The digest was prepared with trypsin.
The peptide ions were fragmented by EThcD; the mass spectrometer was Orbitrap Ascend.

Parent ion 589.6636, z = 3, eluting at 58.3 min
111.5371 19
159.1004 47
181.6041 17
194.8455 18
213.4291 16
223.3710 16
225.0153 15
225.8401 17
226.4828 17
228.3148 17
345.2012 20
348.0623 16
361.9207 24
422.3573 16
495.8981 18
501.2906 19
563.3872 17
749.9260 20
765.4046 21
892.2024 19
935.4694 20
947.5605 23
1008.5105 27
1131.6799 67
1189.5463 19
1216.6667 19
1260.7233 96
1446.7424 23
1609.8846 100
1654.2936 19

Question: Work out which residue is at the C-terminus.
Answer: R (arginine).

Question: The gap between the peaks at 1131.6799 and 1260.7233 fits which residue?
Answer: The match is glutamate (E): gap 129.0434, residue mass 129.0426.

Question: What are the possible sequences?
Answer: [TMTpro]-QINVGNALEYVSR
Probability correct: 99%

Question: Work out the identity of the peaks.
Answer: 159.10 (z1), 345.20 (z3), 563.39 (c2), 935.47 (z8), 947.56 (c6), 1008.51 (y9), 1131.68 (c8), 1260.72 (c9), 1609.88 (c12)

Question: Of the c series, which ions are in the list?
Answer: c2, c6, c8, c9 and c12.

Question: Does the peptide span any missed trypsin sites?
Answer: It has none.

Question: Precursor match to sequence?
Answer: Referenced to the computed m/z of 589.6622, the error is +2.4 ppm.